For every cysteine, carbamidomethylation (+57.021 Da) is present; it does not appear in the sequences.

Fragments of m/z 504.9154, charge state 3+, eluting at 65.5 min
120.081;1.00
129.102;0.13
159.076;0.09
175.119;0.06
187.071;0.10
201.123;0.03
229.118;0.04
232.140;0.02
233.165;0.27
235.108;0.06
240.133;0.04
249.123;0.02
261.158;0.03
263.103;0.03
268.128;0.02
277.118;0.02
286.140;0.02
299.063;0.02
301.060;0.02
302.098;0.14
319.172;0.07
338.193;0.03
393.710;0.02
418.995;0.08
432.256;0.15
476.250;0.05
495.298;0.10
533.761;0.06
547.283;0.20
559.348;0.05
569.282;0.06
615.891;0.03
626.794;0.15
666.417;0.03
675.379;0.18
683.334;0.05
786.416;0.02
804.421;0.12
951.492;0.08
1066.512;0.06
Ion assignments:
175.119	y1+
232.140	y2+
319.172	y3+
432.256	y4+
547.283	y5+
675.379	y6+
338.193	y6++
804.421	y7+
951.492	y8+
476.250	y8++
1066.512	y9+
533.761	y9++
569.282	y10++
626.794	y11++
683.334	y12++
261.158	b2+
786.416	y7-H2O+
393.710	y7-H2O++
233.165	a2+
159.076	int. DA-CO
187.071	int. DA
201.123	int. IS
229.118	int. LD
235.108	int. DF-CO
249.123	int. FE-CO
263.103	int. DF
277.118	int. FE
302.098	int. DAD
120.081	imm. F
Suggested sequence: FLDADFEKDISGR
Probability: 0.99
Alternative assignments: none in contention
Modifications: none; Chemical formula: C67H101N17O23; Theoretical neutral mass: 1511.7256 Da; Cleavages seen: 12 of 12; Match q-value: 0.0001; Protein: Nucleoside phosphorylase domain-containing protein (DPMN_077983, A0A9D3YPN7); Residues: 11-23; Precursor neutral mass: 1511.724 Da; Residues the ladder does not order: none

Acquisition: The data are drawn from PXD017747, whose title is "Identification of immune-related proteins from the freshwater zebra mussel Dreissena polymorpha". Sample origin: Dreissena polymorpha. Protein digestion was performed with trypsin. Instrument of acquisition: Q Exactive HF.